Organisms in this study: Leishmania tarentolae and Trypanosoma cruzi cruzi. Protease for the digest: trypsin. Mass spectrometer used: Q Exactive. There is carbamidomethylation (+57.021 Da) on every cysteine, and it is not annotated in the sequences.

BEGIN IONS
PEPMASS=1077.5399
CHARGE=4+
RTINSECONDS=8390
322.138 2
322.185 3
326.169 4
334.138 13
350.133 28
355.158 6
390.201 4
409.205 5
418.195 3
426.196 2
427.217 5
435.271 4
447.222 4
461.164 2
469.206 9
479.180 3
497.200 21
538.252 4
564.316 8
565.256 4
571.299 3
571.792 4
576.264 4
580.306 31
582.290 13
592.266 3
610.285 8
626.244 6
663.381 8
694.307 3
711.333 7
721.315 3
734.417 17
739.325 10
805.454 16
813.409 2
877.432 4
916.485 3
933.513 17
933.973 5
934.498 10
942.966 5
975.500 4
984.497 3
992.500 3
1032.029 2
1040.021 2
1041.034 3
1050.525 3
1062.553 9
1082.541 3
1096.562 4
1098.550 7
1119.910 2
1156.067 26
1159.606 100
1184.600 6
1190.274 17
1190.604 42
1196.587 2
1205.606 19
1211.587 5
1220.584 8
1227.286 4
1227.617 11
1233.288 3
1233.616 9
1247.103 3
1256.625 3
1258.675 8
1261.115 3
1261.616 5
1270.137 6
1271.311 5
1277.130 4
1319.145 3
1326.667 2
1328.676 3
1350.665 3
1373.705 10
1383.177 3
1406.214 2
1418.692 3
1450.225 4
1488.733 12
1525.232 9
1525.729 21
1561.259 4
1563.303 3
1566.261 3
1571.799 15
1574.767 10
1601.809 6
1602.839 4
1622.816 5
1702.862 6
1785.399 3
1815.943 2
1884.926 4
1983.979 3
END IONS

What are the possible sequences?
YGEFIEPDLTPFSGVFRSPSHGALTLDDVPEQAAVELFR [0.99]

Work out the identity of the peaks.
[(322.138, "a3"), (322.185, "y2"), (326.169, "int(PDL)"), (334.138, "int(GEF)"), (350.133, "b3"), (355.158, "int(PEQ)"), (390.201, "int(EFI)"), (426.196, "int(PEQA)"), (427.217, "int(PDLT)"), (435.271, "y3"), (447.222, "int(GEFI)"), (469.206, "a4"), (497.200, "b4"), (564.316, "y4"), (571.299, "y10-H2O++"), (571.792, "y10-NH3++"), (580.306, "y10++"), (582.290, "a5"), (610.285, "b5"), (663.381, "y5"), (711.333, "a6"), (721.315, "b6-H2O"), (734.417, "y6"), (739.325, "b6"), (805.454, "y7"), (916.485, "y8-NH3"), (933.513, "y8"), (1032.029, "y19-H2O++"), (1041.034, "y19++"), (1062.553, "y9"), (1082.541, "b30+++"), (1159.606, "y10"), (1190.274, "y33+++"), (1190.604, "y33+++ 13C"), (1233.288, "y34+++"), (1233.616, "y34+++ 13C"), (1258.675, "y11"), (1373.705, "y12"), (1406.214, "y26++"), (1488.733, "y13"), (1525.232, "b28++"), (1525.729, "b28++ 13C"), (1563.303, "y29-NH3++"), (1566.261, "b29-NH3++"), (1571.799, "y29++"), (1574.767, "b29++"), (1601.809, "y14"), (1702.862, "y15"), (1815.943, "y16")]

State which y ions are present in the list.
y2, y3, y4, y5, y6, y7, y8, y9, y10, y11, y12, y13, y14, y15, y16, y19, y26, y29, y33 and y34.

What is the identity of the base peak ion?
Ion: y10. m/z: 1159.606. Corresponds to the last 10 residues (PEQAAVELFR), charge 1+.

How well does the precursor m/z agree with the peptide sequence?
By calculation the m/z is 1077.5378, which means an error of +1.9 ppm.